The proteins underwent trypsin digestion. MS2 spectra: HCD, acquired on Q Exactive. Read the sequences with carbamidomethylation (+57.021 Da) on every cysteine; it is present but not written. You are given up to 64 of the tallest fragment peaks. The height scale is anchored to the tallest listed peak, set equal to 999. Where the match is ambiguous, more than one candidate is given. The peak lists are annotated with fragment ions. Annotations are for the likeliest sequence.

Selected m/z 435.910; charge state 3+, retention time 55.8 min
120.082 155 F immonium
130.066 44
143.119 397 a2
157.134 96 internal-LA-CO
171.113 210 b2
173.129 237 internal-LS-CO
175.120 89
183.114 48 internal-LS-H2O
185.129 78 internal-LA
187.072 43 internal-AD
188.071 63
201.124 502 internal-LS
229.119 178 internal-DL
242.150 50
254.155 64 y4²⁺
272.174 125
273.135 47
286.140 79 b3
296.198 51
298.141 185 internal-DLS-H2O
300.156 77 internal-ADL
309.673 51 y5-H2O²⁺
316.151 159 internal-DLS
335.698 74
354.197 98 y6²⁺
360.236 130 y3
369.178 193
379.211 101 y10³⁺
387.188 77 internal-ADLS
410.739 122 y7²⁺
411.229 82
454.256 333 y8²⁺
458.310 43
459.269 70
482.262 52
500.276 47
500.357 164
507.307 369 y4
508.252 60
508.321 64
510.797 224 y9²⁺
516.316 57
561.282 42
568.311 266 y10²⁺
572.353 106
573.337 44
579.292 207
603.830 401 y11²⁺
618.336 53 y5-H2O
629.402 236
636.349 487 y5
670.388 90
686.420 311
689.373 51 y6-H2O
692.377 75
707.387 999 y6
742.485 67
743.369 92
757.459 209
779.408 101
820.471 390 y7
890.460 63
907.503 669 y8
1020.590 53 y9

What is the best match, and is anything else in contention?
VADLSLAEFGRK
Confidence in the match: 99%